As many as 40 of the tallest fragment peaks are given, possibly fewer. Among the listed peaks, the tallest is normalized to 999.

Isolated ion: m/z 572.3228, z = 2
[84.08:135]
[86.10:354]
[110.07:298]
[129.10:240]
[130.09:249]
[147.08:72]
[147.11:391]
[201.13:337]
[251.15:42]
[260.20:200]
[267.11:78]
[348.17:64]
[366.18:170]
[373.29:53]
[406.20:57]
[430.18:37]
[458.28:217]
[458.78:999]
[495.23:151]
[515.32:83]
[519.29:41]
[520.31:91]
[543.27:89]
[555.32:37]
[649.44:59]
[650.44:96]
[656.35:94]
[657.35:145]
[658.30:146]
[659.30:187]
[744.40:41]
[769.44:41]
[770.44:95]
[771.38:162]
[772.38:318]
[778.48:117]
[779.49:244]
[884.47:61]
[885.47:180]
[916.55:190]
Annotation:
147.11 y1 +K
260.20 y2 +L
373.29 y3 +L
649.44 y5 +YL
778.48 y6 +E
458.28 y7^2+ +H
366.18 b3 +DIH
495.23 b4 +E
658.30 b5 +Y
771.38 b6 +L
884.47 b7 +L
129.10 y1-18
130.09 y1-17
348.17 b3-18
201.13 a2
251.15 IH internal
267.11 HE internal
406.20 EYL internal
430.18 HEY internal
519.29 EYLL internal
543.27 IHEY internal
84.08 imm. K-17
86.10 imm. L/I
110.07 imm. H
Best candidate: DIHEYLLLK [99%]
Explained intensity: 56%; Bond coverage: 7 of 8; Neutral mass: 1142.631 Da; Specificity: one end was not made by the enzyme; Order taken from the database: D1-I2

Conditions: Organism: Arabidopsis thaliana. Conditions of this sample: genotype: DCS2 overexpression (YFP tag); treatment: immunoprecipitation bait DCS2 (YFP tag). Cleaved with trypsin. Acquisition details: instrument Orbitrap Fusion, fragmentation HCD.